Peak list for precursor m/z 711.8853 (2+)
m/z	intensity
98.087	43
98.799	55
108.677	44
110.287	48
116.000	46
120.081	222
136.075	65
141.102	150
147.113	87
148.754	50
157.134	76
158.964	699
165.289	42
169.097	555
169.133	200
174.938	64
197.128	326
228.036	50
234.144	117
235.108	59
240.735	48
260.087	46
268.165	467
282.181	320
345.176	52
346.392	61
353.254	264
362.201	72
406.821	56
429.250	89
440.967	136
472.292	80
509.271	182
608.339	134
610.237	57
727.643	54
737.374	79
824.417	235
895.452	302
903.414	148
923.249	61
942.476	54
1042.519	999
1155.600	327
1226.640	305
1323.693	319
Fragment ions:
- 120.081: imm F
- 141.102: int(PA-CO)
- 147.113: y1
- 169.097: int(PA)
- 169.133: a2
- 197.128: b2
- 234.144: y2
- 268.165: b3
- 282.181: int(PAI)
- 345.176: y3-NH3
- 362.201: y3
- 429.250: int(PAIF)
- 509.271: y4
- 608.339: y5
- 824.417: y7
- 895.452: y8
- 1042.519: y9
- 1155.600: y10
- 1226.640: y11
- 1323.693: y12
First choice: VPAIFASEVFQSK [confident]
Modified residues: none
Elemental formula: C67H103N15O19
Calculated mass: 1421.7555 Da
Explained intensity: 69%
Backbone bonds with an ion: 11 of 12
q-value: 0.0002
Measured neutral mass: 1421.756 Da
Order not fixed by the main ion series: S7-E8

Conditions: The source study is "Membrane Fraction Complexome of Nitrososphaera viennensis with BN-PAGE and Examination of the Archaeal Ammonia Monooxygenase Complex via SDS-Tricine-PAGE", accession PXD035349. The sample material stems from Nitrososphaera viennensis EN76. Sample conditions: strain: EN76; material: membrane fraction; medium: freshwater medium with ammonium chloride and pyruvate; setting: continuous bioreactor culture; extract: n-dodecyl-beta-D-maltoside solubilised membrane proteins, gel bands. The protease used was trypsin. Data acquired on Q Exactive HF. Fragment peaks have been charge-reduced to 1+ wherever their charge could be determined.